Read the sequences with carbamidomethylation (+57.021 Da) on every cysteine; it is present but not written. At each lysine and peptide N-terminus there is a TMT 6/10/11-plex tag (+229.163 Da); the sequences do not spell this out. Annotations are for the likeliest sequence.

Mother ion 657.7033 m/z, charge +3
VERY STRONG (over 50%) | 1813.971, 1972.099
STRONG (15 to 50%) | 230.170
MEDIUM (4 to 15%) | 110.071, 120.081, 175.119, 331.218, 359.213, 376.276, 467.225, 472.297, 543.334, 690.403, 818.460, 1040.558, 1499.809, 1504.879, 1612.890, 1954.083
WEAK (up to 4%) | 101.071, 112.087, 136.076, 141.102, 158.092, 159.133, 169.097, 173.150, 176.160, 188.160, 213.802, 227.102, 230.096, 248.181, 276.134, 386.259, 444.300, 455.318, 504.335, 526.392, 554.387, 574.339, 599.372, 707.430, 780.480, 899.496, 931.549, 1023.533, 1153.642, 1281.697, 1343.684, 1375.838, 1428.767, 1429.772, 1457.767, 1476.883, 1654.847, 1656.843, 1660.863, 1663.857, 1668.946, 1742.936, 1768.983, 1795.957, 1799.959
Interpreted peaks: 175.119 -> y1 | 467.225 -> y3 | 1040.558 -> y6 | 1153.642 -> y7 | 1281.697 -> y8 | 1428.767 -> y9 | 1499.809 -> y10 | 1612.890 -> y11 | 359.213 -> b1 | 472.297 -> b2 | 543.334 -> b3 | 690.403 -> b4 | 818.460 -> b5 | 931.549 -> b6 | 1375.838 -> b8 | 1504.879 -> b9 | 158.092 -> y1-NH3 | 1023.533 -> y6-NH3 | 331.218 -> a1 | 444.300 -> a2 | 1476.883 -> a9 | 574.339 -> int. SKE | 101.071 -> immonium Q | 112.087 -> immonium R-NH3 | 120.081 -> immonium F | 136.076 -> immonium Y | 230.170 -> cleaved tag
Call: ELAFQISKEYER
Reliability: 0.99
Mods: only the fixed ones | Formula: C84[13C]8H145N19[15N]2O26 | Calculated mass: 1970.0879 Da | Precursor error: +0.1 ppm | Intensity explained: 38% | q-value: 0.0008 | Precursor neutral mass: 1970.088 Da | Stretches of unproven order: S7-K8, Y10-E11

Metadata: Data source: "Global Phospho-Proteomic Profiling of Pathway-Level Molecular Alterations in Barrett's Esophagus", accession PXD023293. The sample is from Homo sapiens. Experimental condition: material: esophageal biopsy; multiplexed: Barrett's esophagus, paired adjacent normal and non-Barrett's control biopsies. Protease: trypsin. Mass spectrometer: Q Exactive HF-X. Where isotope peaks gave a fragment's charge, it was converted to its singly charged m/z.